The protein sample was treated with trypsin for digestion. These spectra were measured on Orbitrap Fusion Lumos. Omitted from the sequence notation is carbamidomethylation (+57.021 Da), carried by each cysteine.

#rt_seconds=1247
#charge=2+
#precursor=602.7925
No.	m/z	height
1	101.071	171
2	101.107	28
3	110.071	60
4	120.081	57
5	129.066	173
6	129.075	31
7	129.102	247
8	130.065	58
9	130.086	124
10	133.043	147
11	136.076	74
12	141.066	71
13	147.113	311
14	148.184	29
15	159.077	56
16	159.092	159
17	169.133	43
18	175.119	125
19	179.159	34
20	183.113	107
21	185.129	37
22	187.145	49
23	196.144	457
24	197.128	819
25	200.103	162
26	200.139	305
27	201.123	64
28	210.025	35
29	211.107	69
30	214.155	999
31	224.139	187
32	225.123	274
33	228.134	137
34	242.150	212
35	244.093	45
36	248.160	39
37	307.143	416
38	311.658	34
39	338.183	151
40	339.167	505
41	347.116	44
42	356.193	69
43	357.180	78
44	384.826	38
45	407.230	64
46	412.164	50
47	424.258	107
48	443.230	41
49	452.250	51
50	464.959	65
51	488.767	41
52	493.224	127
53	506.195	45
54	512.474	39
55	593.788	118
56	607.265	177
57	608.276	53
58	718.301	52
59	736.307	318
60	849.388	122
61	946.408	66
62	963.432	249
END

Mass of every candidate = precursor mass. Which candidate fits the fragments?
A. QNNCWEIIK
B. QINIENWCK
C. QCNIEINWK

QINIENWCK, option B. Count of matched b and y ions: 1 for A, 9 for B and 1 for C.

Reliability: 0.99
Explained peaks:
| m/z | ion |
|---|---|
| 214.155 | a2 |
| 339.167 | b3-NH3 |
| 307.143 | y2 |
| 736.307 | y5 |
| 147.113 | y1 |
| 200.139 | IN-CO internal |
| 225.123 | b2-NH3 |
| 963.432 | y7 |
| 129.102 | y1-H2O |
| 242.150 | b2 |
| 224.139 | b2-H2O |
| 607.265 | y4 |
| 101.071 | a1 |
| 159.092 | imm(W) |
| 338.183 | b3-H2O |
| 133.043 | imm(C(cam)) |
| 228.134 | IN internal |
| 493.224 | y3 |
| 130.086 | y1-NH3 |
| 849.388 | y6 |
| 593.788 | precursor-H2O²⁺ |
| 356.193 | b3 |
| 946.408 | y7-NH3 |
| 718.301 | y5-H2O |
| 452.250 | b4-NH3 |
| 244.093 | EN internal |
| 347.116 | WC internal |
| 101.107 | imm(K) |